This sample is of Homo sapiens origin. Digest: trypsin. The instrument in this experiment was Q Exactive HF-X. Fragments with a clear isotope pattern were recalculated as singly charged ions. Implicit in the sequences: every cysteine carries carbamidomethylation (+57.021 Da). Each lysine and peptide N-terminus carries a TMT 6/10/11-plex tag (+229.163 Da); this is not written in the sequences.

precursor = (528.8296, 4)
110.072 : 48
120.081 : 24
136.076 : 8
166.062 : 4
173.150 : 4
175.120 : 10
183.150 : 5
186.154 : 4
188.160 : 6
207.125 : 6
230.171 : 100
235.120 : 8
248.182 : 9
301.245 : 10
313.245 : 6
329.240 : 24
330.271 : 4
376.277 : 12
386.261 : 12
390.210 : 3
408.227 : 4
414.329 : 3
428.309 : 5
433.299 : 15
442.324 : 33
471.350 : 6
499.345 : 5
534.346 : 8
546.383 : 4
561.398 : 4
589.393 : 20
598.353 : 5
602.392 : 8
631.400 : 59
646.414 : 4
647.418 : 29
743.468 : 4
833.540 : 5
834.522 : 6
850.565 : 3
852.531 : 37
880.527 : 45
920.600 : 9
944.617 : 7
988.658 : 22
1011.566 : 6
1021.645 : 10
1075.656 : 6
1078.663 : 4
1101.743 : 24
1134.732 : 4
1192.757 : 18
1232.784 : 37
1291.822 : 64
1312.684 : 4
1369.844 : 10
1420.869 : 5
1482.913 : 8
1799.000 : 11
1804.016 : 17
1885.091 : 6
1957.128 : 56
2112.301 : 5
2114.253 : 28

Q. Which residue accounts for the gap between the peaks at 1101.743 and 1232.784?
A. The separation is 131.041, consistent with methionine (M) at residue mass 131.040.

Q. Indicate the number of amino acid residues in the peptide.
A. The peptide has 13 residues.

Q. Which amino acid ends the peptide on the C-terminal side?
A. Residue: lysine (K).

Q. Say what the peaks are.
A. intact tag at 230.17, y4 at 631.40, imm H at 110.07, b6 at 880.53, a6 at 852.53, y7 at 1232.78, b2 at 442.32, imm F at 120.08, y6 at 1101.74, b1 at 329.24, y5 at 988.66, b3 at 589.39, y2 at 433.30, y1 at 376.28, y8 at 1369.84, a1 at 301.25, y3 at 534.35, internal MLK at 602.39, internal PH at 235.12, internal LK at 471.35, b7 at 1011.57, internal PH-28 at 207.13, prec at 2112.30, a3 at 561.40, b5 at 743.47, b4 at 646.41, a2 at 414.33

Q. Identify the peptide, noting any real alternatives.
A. {"VLFGPHMLKPTGK": "very high"}

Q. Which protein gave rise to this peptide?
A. Mitochondrial fission regulator 1 (MTFR1, Q15390), residues 310 to 322.

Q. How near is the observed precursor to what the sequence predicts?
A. Calculation gives m/z 528.8297, hence an error of -0.2 ppm.

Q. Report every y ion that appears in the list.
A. y1, y2, y3, y4, y5, y6, y7 and y8.

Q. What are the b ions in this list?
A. b1, b2, b3, b4, b5, b6 and b7.